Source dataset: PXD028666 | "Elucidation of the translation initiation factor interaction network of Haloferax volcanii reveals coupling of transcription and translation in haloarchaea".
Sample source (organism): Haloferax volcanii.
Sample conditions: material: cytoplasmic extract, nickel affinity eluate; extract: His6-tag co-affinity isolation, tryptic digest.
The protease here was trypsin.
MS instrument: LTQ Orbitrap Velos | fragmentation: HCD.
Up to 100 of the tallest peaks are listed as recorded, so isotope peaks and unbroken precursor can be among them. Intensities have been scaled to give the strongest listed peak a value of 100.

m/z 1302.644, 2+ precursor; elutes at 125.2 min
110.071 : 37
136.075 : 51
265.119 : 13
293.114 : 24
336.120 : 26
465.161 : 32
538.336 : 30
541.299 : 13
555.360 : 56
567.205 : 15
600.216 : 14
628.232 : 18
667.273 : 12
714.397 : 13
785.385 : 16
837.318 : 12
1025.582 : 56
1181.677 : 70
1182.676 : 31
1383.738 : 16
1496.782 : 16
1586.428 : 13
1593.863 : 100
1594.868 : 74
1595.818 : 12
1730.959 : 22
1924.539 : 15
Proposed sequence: GDYEYFVHPISDGVPMLEPGLLR
Match confidence: probable
Elemental formula: C120H178N28O35S
Protein match: HGPRTase-like protein 1 (HVO_1072, D4GVR1)
Organism: Haloferax volcanii
Precursor neutral mass: 2603.273 Da
Residues whose order the peaks leave open: G1-Y3, F6-V7, P9-I10, S11-D12, G13-V14, P15-E18, P19-R23
Annotation:
- 555.360: y5
- 1025.582: y9
- 1181.677: y11
- 1383.738: y13
- 1593.863: y15
- 1730.959: y16
- 336.120: b3
- 465.161: b4
- 628.232: b5
- 538.336: y5-NH3
- 265.119: internal YE-CO
- 293.114: internal YE
- 110.071: imm. H
- 136.075: imm. Y
- 1182.676: y11 isotope
- 1594.868: y15 isotope